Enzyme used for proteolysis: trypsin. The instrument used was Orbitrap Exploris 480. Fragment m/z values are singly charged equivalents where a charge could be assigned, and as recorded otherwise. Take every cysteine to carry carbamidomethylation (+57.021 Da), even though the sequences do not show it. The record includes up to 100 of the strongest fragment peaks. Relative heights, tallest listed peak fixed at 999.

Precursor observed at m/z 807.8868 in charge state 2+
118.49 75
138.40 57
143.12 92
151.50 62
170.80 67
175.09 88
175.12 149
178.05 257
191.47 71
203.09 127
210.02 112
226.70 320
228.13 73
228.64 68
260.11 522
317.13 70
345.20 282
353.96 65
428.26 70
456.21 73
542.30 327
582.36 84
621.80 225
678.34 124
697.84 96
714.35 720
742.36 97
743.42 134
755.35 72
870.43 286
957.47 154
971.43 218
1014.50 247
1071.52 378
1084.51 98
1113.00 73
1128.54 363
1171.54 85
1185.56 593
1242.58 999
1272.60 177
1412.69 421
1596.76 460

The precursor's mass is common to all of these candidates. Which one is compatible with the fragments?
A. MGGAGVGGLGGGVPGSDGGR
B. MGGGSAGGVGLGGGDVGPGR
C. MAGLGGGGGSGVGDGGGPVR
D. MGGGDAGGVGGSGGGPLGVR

Answer: C

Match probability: 99%
Peaks accounted for:
m/z 175.12: y1
m/z 428.26: y4
m/z 542.30: y6
m/z 714.35: y8
m/z 870.43: y10
m/z 957.47: y11
m/z 1014.50: y12
m/z 1071.52: y13
m/z 1128.54: y14
m/z 1185.56: y15
m/z 1242.58: y16
m/z 621.80: y16++
m/z 678.34: y17++
m/z 1412.69: y18
m/z 742.36: y19++
m/z 203.09: b2
m/z 260.11: b3
m/z 697.84: y18-H2O++
m/z 175.09: a2
m/z 228.13: internal-GLG